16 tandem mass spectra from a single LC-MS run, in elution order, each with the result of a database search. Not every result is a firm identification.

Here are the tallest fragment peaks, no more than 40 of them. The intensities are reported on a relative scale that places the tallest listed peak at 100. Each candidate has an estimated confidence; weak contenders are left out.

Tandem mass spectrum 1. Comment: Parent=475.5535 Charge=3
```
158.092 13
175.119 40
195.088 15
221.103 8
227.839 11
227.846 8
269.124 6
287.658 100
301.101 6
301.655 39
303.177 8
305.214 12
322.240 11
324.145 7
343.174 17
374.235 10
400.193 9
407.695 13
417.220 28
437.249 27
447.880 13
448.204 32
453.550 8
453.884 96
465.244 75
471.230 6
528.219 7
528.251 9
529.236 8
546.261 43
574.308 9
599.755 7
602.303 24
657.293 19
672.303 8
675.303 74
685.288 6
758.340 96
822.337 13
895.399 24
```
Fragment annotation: 175.119 y1 +R | 303.177 y2 +Q | 417.220 y3 +N | 546.261 y4 +E | 675.303 y5 +E | 822.337 y6 +M[+15.9949] | 465.244 b1 +[+304.2071]-C[+57.0215] | 602.303 b2 +H | 301.655 b2²⁺ | 158.092 y1-NH3 | 400.193 y3-NH3 | 528.251 y4-H2O | 529.236 y4-NH3 | 657.293 y5-H2O | 758.340 y6-CH4SO | 895.399 y7-CH4SO | 437.249 a1 | 574.308 a2 | 453.884 p-CH4SO³⁺ | 305.214 whole tag
Top candidate: [+304.2071]-C[+57.0215]HM[+15.9949]EENQR with an M+1 precursor
Confidence: 99%

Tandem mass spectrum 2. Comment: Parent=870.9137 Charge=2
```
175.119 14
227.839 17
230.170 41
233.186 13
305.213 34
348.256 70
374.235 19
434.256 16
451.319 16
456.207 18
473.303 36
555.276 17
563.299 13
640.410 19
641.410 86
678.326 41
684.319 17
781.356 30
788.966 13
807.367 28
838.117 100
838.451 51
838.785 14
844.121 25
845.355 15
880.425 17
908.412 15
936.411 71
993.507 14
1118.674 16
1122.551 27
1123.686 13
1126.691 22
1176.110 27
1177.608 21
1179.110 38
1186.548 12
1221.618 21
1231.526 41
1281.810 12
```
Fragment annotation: 175.119 y1 +R | 845.355 y6 | 1186.548 y9 +ELV | 456.207 b1 +[+304.2071]-C[+47.9847] | 555.276 b2 +V | 684.319 b3 +E | 781.356 y6-CH4SO | 880.425 y7-CH4SO | 993.507 y8-CH4SO | 1122.551 y9-CH4SO | 1221.618 y10-CH4SO | 305.213 whole tag
Top candidate: [+304.2071]-C[+47.9847]VELVHEEM[+15.9949]QR
Confidence: 40%

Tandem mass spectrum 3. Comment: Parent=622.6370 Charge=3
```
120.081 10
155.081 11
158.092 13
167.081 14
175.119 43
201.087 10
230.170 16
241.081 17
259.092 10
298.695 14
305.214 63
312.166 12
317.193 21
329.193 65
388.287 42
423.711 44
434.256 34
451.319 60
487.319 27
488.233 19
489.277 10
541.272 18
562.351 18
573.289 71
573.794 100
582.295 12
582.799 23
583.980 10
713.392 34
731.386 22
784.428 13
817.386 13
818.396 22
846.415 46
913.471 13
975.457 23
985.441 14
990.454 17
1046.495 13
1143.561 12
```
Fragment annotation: 175.119 y1 +R | 317.193 y3 +AA | 713.392 y7 | 784.428 y8 +A | 913.471 y9 +E | 1143.561 y11 +TE | 158.092 y1-NH3 | 487.319 b2-H3PO4 | 305.214 whole tag
Top candidate: [+304.2071]-S[+79.9663]LHTEEAPALDAAR with an M+1 precursor
Confidence: 80%

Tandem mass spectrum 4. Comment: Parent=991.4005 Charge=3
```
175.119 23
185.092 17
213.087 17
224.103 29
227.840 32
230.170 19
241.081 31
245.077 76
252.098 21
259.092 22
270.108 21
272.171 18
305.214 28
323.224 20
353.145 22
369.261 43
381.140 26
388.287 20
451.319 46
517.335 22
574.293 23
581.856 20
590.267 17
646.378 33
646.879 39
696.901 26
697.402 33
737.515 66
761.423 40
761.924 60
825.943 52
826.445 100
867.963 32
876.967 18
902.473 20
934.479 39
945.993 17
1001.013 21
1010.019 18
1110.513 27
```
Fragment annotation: 737.515 b1 +[+304.2071]-K[+304.2071] | 369.261 b1²⁺ | 517.335 b4²⁺ +PAQ | 581.856 b5²⁺ +E | 646.378 b6²⁺ +E | 696.901 b7²⁺ +T | 761.423 b8²⁺ +E | 825.943 b9²⁺ +E | 245.077 y2-H2O | 305.214 whole tag | 646.879 b6²⁺ 13C | 697.402 b7²⁺ 13C | 761.924 b8²⁺ 13C | 826.445 b9²⁺ 13C
Top candidate: [+304.2071]-K[+304.2071]PAQEETEETS[+79.9663]S[+79.9663]QES[+79.9663]AEED
Confidence: 40%
Also possible: [+304.2071]-K[+304.2071]PAQEETEET[+79.9663]SS[+79.9663]QES[+79.9663]AEED (20%); [+304.2071]-K[+304.2071]PAQEETEET[+79.9663]S[+79.9663]SQES[+79.9663]AEED (10%); [+304.2071]-K[+304.2071]PAQEETEET[+79.9663]S[+79.9663]S[+79.9663]QESAEED (5%)

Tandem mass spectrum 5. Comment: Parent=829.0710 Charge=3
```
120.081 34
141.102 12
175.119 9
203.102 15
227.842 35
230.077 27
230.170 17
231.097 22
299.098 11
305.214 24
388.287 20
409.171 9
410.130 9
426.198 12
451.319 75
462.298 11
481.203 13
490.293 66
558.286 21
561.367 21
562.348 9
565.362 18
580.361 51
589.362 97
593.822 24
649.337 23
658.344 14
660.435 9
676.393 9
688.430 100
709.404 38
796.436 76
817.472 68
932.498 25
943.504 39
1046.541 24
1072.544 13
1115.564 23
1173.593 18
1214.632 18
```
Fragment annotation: 451.319 y1 +K[+304.2071] | 580.361 y2 +E | 709.404 y3 +E | 796.436 y4 +S | 943.504 y5 +F | 1072.544 y6 +E | 1173.593 y7 +T | 490.293 b2 +[+304.2071]-GQ | 589.362 b3 +V | 688.430 b4 +V | 817.472 b5 +E | 932.498 b6 +N[+0.9840] | 1046.541 b7 +N | 562.348 y2-H2O | 1115.564 b8-H3PO4 | 1214.632 b9-H3PO4 | 462.298 a2 | 561.367 a3 | 660.435 a4 | 203.102 int TE-CO | 230.077 int N[+0.9840]N | 231.097 int TE | 120.081 imm. F | 305.214 whole tag
Top candidate: [+304.2071]-GQVVEN[+0.9840]NS[+79.9663]VTEFSEEK[+304.2071]
Confidence: 85%

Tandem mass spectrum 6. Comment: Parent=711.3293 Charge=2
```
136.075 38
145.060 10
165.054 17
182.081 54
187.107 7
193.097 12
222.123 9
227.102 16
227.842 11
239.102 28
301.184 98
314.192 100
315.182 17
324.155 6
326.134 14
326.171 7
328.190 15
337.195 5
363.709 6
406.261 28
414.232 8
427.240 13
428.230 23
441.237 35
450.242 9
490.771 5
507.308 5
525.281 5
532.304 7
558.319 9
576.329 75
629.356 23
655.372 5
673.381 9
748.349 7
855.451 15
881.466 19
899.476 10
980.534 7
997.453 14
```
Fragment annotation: 182.081 y1 +Y | 239.102 y2 +G | 326.134 y3 +S | 748.349 y7 | 406.261 b1 +[+304.2071]-T | 507.308 b2 +T | 997.453 b6 | 576.329 b3-H3PO4 | 673.381 b4-H3PO4 | 899.476 b6-H3PO4 | 324.155 int PPE | 326.171 int PEV | 136.075 imm. Y
Top candidate: [+304.2071]-TTS[+79.9663]PPEVSGY
Confidence: 99%

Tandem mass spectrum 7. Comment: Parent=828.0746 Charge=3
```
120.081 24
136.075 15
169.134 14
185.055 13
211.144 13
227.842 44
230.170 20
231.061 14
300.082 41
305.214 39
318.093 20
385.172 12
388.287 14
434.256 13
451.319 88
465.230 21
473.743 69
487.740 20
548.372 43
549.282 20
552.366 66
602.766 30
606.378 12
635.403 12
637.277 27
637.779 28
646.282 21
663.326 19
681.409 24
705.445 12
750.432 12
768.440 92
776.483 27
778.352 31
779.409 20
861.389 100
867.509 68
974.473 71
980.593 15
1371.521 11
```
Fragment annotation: 451.319 y1 +K[+304.2071] | 552.366 y2 +T | 681.409 y3 +E | 768.440 y4 +S | 867.509 y5 +V | 980.593 y6 +I | 434.256 b1 +[+304.2071]-E | 549.282 b2 +D | 663.326 b3 +N | 778.352 b4 +D | 750.432 y4-H2O | 861.389 b5-H3PO4 | 974.473 b6-H3PO4 | 1371.521 b9-H2O | 231.061 int N[+0.9840]D | 300.082 int N[+0.9840]DS-H2O | 318.093 int N[+0.9840]DS | 305.214 whole tag
Top candidate: [+304.2071]-EDNDT[+79.9663]IN[+0.9840]DSLIVSETK[+304.2071]
Confidence: 90%

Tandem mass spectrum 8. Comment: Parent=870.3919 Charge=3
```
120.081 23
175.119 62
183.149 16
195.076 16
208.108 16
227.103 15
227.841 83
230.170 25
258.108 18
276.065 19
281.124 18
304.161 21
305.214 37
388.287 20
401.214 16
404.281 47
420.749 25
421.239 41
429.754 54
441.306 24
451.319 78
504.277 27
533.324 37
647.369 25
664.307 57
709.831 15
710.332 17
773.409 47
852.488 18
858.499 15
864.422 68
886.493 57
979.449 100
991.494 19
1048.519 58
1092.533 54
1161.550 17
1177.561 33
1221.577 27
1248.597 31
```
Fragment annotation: 175.119 y1 +R | 304.161 y2 +E | 504.277 y4 +SI | 664.307 y5 +C[+57.0215] | 864.422 y7 +SI | 979.449 y8 +D | 1092.533 y9 +I | 1221.577 y10 +E | 404.281 b1 +[+304.2071]-V | 533.324 b2 +E | 647.369 b3 +N | 773.409 b5-H3PO4 | 886.493 b6-H3PO4 | 1161.550 b8-H3PO4 | 258.108 int QE | 276.065 int C[+57.0215]D | 305.214 whole tag
Top candidate: [+304.2071]-VENGS[+79.9663]LC[+57.0215]DQEIDSIC[+57.0215]SIER with an M+1 precursor
Confidence: 99%

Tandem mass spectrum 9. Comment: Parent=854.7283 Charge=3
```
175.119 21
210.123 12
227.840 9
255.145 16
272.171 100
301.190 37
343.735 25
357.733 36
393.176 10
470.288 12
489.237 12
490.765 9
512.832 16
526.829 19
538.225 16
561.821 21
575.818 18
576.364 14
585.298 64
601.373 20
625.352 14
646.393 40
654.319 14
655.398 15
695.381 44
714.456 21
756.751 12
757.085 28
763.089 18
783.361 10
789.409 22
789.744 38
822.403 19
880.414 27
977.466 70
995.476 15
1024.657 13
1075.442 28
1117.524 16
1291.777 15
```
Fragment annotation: 175.119 y1 +R | 272.171 y2 +P | 585.298 y5 +PSE | 1075.442 y9 | 538.225 y9²⁺ | 490.765 b6²⁺ | 575.818 b8²⁺ +GL | 625.352 b9²⁺ +V | 255.145 y2-NH3 | 654.319 y6-H3PO4 | 783.361 y7-H3PO4 | 880.414 y8-H3PO4 | 977.466 y9-H3PO4 | 489.237 y9-H3PO4²⁺ | 601.373 b3-H3PO4 | 301.190 b3-H3PO4²⁺ | 714.456 b4-H3PO4 | 357.733 b4-H3PO4²⁺ | 470.288 b7-H3PO4²⁺ | 526.829 b8-H3PO4²⁺ | 576.364 b9-H3PO4²⁺ | 695.381 b11-H3PO4²⁺
Top candidate: [+304.2071]-RAS[+79.9663]LPAGLVGT[+79.9663]PPES[+79.9663]PSEPR
Confidence: 98%

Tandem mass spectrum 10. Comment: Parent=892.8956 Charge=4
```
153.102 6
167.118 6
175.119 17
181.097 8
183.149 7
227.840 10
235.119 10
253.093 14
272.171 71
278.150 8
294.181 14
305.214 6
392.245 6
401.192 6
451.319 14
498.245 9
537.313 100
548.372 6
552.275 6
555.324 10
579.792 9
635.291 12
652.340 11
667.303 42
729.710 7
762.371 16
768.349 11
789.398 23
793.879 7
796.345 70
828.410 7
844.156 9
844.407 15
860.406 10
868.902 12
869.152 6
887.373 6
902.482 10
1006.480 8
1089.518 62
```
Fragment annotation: 175.119 y1 +R | 272.171 y2 +P | 635.291 y5 +PVS[+79.9663] | 887.373 y7 +HD | 392.245 b1 +[+304.2071]-S | 552.275 b2 +C[+57.0215] | 667.303 b3 +D | 796.345 b4 +E | 1006.480 b6 +PL | 537.313 y5-H3PO4 | 652.340 y6-H3PO4 | 789.398 y7-H3PO4 | 902.482 y8-H3PO4 | 1089.518 b7-H3PO4 | 768.349 a4 | 235.119 int PH | 253.093 int HD | 305.214 whole tag
Top candidate: [+304.2071]-SC[+57.0215]DEPLT[+79.9663]PPPHS[+79.9663]PTSM[+15.9949]LQLIHDPVS[+79.9663]PR
Confidence: 60%
Also possible: [+304.2071]-SC[+57.0215]DEPLT[+79.9663]PPPHSPTS[+79.9663]M[+15.9949]LQLIHDPVS[+79.9663]PR (10%); [+304.2071]-SC[+57.0215]DEPLTPPPHS[+79.9663]PTS[+79.9663]M[+15.9949]LQLIHDPVS[+79.9663]PR (10%)

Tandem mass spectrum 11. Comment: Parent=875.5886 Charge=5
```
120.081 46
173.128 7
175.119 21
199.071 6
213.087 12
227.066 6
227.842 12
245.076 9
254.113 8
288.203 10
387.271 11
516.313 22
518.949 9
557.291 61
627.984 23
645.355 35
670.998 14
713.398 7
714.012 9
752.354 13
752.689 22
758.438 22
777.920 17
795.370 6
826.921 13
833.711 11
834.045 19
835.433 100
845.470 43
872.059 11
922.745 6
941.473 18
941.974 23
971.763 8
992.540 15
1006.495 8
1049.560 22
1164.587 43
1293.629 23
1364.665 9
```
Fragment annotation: 175.119 y1 +R | 288.203 y2 +L | 387.271 y3 +V | 516.313 y4 +E | 645.355 y5 +E | 758.438 y6 +L | 845.470 y7 +S | 992.540 y8 +F | 1049.560 y9 +G | 1164.587 y10 +N[+0.9840] | 1293.629 y11 +E | 1364.665 y12 +A | 713.398 b9²⁺ | 777.920 b10²⁺ +E | 518.949 b10³⁺ | 835.433 b11²⁺ +D | 557.291 b11³⁺ | 941.473 b13²⁺ +PD | 627.984 b13³⁺ | 670.998 b14³⁺ +E | 714.012 b15³⁺ +E | 752.354 b16³⁺ +D | 795.370 b17³⁺ +E | 833.711 b18³⁺ +D | 826.921 b11-NH3²⁺ | 213.087 int DP | 227.066 int ED-H2O | 245.076 int ED | 120.081 imm. F | 752.689 b16³⁺ 13C | 834.045 b18³⁺ 13C | 941.974 b13²⁺ 13C
Top candidate: [+304.2071]-RPWRPEEAVEDPDEEDEDNT[+79.9663]SEAEN[+0.9840]GFSLEEVLR
Confidence: 90%

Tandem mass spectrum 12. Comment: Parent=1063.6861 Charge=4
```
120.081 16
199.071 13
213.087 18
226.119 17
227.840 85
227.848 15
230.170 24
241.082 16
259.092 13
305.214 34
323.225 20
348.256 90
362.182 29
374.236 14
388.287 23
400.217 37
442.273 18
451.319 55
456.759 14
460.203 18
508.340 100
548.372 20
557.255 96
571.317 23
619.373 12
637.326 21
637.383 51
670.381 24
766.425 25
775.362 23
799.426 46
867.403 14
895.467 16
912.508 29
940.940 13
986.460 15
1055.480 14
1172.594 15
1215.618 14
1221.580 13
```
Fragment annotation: 451.319 y1 +K[+304.2071] | 508.340 y2 +G | 637.383 y3 +E | 766.425 y4 +E | 895.467 y5 +E | 442.273 b1 +[+304.2071]-H | 571.317 b2 +E | 670.381 b3 +V | 799.426 b4 +E | 400.217 b4²⁺ | 912.508 b5 +I | 456.759 b5²⁺ | 1215.618 b8 +TSD | 619.373 y3-H2O | 241.082 int EE-H2O | 259.092 int EE | 120.081 imm. F | 305.214 whole tag
Top candidate: [+304.2071]-HEVEITSDGM[+15.9949]ETTFIDS[+79.9663]VEDS[+79.9663]ES[+79.9663]EEEEEGK[+304.2071]
Confidence: 15%
Also possible: [+304.2071]-HEVEITSDGM[+15.9949]ETT[+79.9663]FIDS[+79.9663]VEDS[+79.9663]ESEEEEEGK[+304.2071] (10%); [+304.2071]-HEVEITSDGM[+15.9949]ET[+79.9663]TFIDS[+79.9663]VEDS[+79.9663]ESEEEEEGK[+304.2071] (10%); [+304.2071]-HEVEITSDGM[+15.9949]ETT[+79.9663]FIDSVEDS[+79.9663]ES[+79.9663]EEEEEGK[+304.2071] (5%)

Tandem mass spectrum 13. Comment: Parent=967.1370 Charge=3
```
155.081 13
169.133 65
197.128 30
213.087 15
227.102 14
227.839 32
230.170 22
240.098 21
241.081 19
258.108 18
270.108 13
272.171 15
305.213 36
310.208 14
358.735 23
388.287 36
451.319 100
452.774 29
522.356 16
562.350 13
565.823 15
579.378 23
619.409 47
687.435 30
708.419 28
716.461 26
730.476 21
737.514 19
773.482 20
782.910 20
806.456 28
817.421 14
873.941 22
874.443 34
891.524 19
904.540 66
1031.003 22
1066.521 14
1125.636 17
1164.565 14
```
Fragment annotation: 451.319 y1 +K[+304.2071] | 522.356 y2 +A | 619.409 y3 +P | 310.208 y3²⁺ | 716.461 y4 +P | 358.735 y4²⁺ | 773.482 y5 +G | 305.213 whole tag
Top candidate: [+304.2071]-FNSESESGSEASSPDYFGPPAK[+304.2071] with an M+1 precursor
Confidence: 60%

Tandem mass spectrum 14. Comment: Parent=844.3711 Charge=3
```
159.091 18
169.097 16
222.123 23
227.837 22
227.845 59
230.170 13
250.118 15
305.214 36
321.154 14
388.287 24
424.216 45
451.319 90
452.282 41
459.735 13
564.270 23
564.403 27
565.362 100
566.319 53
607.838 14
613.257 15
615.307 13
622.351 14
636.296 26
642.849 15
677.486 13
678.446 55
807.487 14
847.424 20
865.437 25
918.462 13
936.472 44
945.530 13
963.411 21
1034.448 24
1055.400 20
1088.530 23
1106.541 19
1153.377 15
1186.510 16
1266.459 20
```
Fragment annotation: 451.319 y1 +K[+304.2071] | 565.362 y2 +N | 678.446 y3 +L | 807.487 y4 +E | 615.307 y8²⁺ | 452.282 b1 +[+304.2071]-F | 963.411 b5 | 1034.448 b6 +A | 566.319 y8-H3PO4²⁺ | 622.351 b3-H3PO4 | 865.437 b5-H3PO4 | 936.472 b6-H3PO4 | 169.097 int PA | 305.214 whole tag
Top candidate: [+304.2071]-FTS[+79.9663]QDAST[+79.9663]PAS[+79.9663]SELNK[+304.2071]
Confidence: 35%
Also possible: [+304.2071]-FTS[+79.9663]QDAST[+79.9663]PASS[+79.9663]ELNK[+304.2071] (35%); [+304.2071]-FTS[+79.9663]QDAS[+79.9663]TPAS[+79.9663]SELNK[+304.2071] (5%); [+304.2071]-FT[+79.9663]SQDAST[+79.9663]PAS[+79.9663]SELNK[+304.2071] (5%)

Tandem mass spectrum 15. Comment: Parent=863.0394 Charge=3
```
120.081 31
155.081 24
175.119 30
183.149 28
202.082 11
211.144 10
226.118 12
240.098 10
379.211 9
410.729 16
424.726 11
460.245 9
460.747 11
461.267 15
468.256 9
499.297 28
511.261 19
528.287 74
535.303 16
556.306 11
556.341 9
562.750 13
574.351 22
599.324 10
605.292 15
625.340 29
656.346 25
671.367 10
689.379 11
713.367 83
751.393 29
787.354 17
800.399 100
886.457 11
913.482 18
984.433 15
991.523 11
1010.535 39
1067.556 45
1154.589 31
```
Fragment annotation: 175.119 y1 +R | 528.287 y6 | 599.324 y7 +A | 656.346 y8 +G | 713.367 y9 +G | 800.399 y10 +S | 913.482 y11 +L | 1010.535 y12 +P | 1067.556 y13 +G | 1154.589 y14 +S | 787.354 b4 | 511.261 y6-NH3 | 625.340 y15-H2O²⁺ | 461.267 b2-H3PO4 | 574.351 b3-H3PO4 | 689.379 b4-H3PO4 | 984.433 b6-H3PO4 | 155.081 int GP | 183.149 int PL-CO | 202.082 int SGG | 211.144 int PL | 226.118 int GAP
Top candidate: [+304.2071]-SS[+79.9663]IDS[+79.9663]QAS[+79.9663]LSGPLSGGAPGAGAR
Confidence: 50%
Also possible: [+304.2071]-S[+79.9663]SIDS[+79.9663]QAS[+79.9663]LSGPLSGGAPGAGAR (45%)

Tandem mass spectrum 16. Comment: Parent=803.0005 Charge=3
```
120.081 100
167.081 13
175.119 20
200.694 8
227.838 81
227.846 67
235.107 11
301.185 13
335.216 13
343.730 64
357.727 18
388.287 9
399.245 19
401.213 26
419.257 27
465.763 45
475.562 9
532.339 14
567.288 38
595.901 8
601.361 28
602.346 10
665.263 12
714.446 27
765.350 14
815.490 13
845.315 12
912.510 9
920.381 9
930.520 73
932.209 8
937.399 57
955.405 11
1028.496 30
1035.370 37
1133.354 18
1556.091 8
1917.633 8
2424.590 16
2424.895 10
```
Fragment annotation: 175.119 y1 +R | 401.213 y3 +PE | 665.263 y5 +PS[+79.9663] | 1133.354 y9 | 419.257 b1 +[+304.2071]-N | 532.339 b2 +L | 1028.496 b6 | 567.288 y5-H3PO4 | 1035.370 y9-H3PO4 | 601.361 b3-H3PO4 | 714.446 b4-H3PO4 | 815.490 b5-H3PO4 | 930.520 b6-H3PO4 | 120.081 imm. F
Top candidate: [+304.2071]-NLS[+79.9663]LTDFVGDES[+79.9663]PS[+79.9663]PER
Confidence: 98%

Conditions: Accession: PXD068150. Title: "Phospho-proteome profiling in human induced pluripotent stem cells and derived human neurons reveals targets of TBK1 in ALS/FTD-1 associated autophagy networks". Origin (species): Homo sapiens. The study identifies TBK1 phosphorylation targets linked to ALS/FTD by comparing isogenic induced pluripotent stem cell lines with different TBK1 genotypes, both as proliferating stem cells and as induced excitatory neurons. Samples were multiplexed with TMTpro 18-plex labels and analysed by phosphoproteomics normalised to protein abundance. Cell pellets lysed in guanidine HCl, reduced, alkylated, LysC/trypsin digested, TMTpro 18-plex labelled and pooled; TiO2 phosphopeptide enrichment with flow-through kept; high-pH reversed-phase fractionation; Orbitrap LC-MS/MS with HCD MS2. Conditions of this sample: method: TMTpro 18-plex, Orbitrap HCD MS2. Digest: trypsin. Frag. method: HCD.